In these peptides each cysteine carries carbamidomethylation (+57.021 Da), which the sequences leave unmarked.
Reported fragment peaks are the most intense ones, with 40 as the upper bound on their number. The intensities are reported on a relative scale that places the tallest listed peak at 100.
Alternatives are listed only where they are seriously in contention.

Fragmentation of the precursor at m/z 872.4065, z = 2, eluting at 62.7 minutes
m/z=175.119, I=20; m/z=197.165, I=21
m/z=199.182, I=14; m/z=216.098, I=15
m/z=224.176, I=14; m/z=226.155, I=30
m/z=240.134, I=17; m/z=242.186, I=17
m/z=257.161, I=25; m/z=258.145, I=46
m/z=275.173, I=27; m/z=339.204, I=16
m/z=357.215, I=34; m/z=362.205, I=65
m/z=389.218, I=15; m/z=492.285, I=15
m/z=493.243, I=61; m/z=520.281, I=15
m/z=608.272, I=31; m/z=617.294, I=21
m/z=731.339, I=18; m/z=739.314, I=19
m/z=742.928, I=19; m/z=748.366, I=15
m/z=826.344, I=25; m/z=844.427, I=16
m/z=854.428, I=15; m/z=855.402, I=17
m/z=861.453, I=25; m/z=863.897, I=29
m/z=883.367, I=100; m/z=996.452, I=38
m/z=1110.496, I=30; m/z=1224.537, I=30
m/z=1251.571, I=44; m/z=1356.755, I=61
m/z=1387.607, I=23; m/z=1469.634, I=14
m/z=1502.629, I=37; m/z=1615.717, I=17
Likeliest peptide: KLDYNNLGSMDMSQK
Conf.: 99%
Competing matches: none in contention
Chemical formula: C72H118N20O26S2; Theoretical neutral mass: 1742.7968 Da; Precursor error: +1.0 ppm; Explained intensity: 79%; Backbone bonds with an ion: 13 of 14; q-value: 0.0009; Protein: Uncharacterized protein (A0A8R2AQY1); Location: 18-32; Neutral mass: 1742.798 Da; Peptide ends: one end was not made by the enzyme
Matched peaks: y2 (275.173); y3 (362.205); y4 (493.243); y5 (608.272); y6 (739.314); y7 (826.344); y8 (883.367); y9 (996.452); y10 (1110.496); y11 (1224.537); y12 (1387.607); y13 (1502.629); y14 (1615.717); b2 (242.186); b3 (357.215); b4 (520.281); b6 (748.366); b7 (861.453); b11 (1251.571); b13 (1469.634); y2-H2O (257.161); y2-NH3 (258.145); b2-H2O (224.176); b3-H2O (339.204); b5-NH3 (617.294); b6-NH3 (731.339); b7-NH3 (844.427); a4 (492.285); p-NH3++ (863.897); internal-SQ (216.098)

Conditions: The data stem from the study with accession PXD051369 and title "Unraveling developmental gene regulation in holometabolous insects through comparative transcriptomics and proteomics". The sample was obtained from Bombyx mori. Sample conditions: material: whole animal; time: pupa, day 3 post-pupation; stage: pupa. Peptides were produced with trypsin as the protease. Acquisition details: instrument Orbitrap Exploris 480, fragmentation HCD.